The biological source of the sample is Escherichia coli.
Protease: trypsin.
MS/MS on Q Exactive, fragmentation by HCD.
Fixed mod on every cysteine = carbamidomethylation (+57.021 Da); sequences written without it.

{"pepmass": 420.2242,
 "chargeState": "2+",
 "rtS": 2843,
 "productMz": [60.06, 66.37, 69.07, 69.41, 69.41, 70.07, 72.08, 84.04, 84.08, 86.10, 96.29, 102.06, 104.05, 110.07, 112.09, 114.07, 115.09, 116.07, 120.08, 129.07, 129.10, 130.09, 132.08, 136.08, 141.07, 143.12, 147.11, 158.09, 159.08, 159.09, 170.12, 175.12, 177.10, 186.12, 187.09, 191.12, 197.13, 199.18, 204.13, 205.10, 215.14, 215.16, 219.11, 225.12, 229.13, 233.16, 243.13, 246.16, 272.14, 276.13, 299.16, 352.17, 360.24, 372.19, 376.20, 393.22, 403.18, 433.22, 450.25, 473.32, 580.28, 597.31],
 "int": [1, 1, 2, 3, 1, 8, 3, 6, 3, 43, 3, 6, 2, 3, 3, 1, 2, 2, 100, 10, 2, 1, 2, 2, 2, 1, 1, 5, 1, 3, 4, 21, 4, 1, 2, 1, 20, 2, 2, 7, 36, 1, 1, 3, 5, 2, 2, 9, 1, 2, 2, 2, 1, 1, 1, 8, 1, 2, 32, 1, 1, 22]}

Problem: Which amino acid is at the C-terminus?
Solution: Arginine (R).

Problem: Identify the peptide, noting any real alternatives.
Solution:
#1 EIFGFAR 99%

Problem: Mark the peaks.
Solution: 175.12: y1, 246.16: y2, 393.22: y3, 450.25: y4, 597.31: y5, 299.16: y5++, 243.13: b2, 158.09: y1-NH3, 229.13: y2-NH3, 376.20: y3-NH3, 433.22: y4-NH3, 580.28: y5-NH3, 225.12: b2-H2O, 372.19: b3-H2O, 102.06: a1, 215.14: a2, 177.10: int FG-CO, 191.12: int FA-CO, 205.10: int FG, 219.11: int FA, 276.13: int GFA, 352.17: int FGF, 84.04: imm. E-H2O, 86.10: imm. L/I, 112.09: imm. R-NH3, 120.08: imm. F